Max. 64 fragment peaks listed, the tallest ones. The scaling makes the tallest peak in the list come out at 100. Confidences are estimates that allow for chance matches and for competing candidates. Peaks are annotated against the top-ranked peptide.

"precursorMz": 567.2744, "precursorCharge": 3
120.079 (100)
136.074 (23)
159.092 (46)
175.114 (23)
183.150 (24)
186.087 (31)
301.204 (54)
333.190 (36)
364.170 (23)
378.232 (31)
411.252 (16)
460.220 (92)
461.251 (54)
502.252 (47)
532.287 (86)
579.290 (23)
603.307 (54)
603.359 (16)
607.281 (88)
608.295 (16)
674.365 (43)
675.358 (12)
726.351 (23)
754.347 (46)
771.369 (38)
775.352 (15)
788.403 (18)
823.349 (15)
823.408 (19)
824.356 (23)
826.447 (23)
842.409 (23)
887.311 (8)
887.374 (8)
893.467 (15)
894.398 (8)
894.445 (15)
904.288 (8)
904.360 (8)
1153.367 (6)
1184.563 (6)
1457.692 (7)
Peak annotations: 333.190 y3 +ASR, 461.251 y4 +Q, 532.287 y5 +A, 674.365 y7 +AA, 788.403 y8 +N, 460.220 b3 +(itraq4)-DEA, 607.281 b4 +F, 754.347 b5 +F, 771.369 y8-NH3, 842.409 y9-NH3, 579.290 a4, 186.087 internal AN, 120.079 imm F
Candidates, best first:
1) (itraq4)-DEAFFSANAAAQASR (99%)
Formula: C70[13C]3H110N21[15N]O25 | Cleavages seen: 8 of 14 | Protein's organism: Corchorus olitorius | Observed mass: 1698.801 Da | Order not shown by the fragments: D1-A3, S6-A7, A13-R15

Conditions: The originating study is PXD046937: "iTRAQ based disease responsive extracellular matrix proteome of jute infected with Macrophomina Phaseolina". The sample is from Corchorus olitorius. Sample conditions: run type: fraction series; material: seedling extracellular matrix; extract: CaCl2-extracted cell wall proteins; itraq mix: uninfected control (114), Macrophomina phaseolina infected 24 h (115), 48 h (116), 96 h (117); fraction: SCX fraction 4. Peptides were produced with trypsin as the protease. The instrument was TripleTOF 6600.